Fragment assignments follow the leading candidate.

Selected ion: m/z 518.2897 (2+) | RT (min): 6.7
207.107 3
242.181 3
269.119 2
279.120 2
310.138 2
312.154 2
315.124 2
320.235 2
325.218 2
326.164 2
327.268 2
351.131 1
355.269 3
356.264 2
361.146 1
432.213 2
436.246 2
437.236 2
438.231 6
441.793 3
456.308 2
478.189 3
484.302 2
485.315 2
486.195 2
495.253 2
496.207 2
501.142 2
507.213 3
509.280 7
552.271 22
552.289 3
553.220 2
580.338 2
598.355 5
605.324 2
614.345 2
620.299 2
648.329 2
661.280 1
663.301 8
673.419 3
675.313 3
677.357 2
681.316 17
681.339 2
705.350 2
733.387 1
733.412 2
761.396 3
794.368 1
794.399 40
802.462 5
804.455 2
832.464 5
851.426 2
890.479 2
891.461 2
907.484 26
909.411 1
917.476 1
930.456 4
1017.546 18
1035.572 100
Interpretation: unidentified
Precursor neutral mass: 1034.565 Da

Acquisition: The peptides come from proteins digested with trypsin.